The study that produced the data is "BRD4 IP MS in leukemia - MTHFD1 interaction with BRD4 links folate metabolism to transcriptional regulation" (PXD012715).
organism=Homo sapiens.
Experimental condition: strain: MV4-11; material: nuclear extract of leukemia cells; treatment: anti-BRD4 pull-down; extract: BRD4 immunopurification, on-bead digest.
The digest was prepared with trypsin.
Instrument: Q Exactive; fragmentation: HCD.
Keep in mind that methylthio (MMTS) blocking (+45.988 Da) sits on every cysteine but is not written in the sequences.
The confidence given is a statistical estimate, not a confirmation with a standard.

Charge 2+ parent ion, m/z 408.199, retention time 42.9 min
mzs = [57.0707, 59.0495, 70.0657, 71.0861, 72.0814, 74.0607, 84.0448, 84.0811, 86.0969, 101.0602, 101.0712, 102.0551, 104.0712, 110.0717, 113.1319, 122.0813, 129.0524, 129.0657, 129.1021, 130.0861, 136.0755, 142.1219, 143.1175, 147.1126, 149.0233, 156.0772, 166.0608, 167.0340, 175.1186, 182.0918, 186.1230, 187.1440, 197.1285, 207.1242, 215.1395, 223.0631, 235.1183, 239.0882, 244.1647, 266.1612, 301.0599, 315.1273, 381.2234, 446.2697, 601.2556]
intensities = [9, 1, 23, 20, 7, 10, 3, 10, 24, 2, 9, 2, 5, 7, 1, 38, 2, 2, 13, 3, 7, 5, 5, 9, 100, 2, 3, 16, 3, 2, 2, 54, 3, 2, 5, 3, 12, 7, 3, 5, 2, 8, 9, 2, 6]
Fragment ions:
147.1126: y1 +K
381.2234: y3 +PH
601.2556: y5 +AC
215.1395: b2 +TI
129.1021: y1-H2O
130.0861: y1-NH3
266.1612: y2-H2O
197.1285: b2-H2O
74.0607: a1
187.1440: a2
70.0657: P immonium
84.0811: K-NH3 immonium
86.0969: L/I immonium
110.0717: H immonium
Candidate: TIACPHK (confidence 0.75)
Precursor neutral mass: 814.383 Da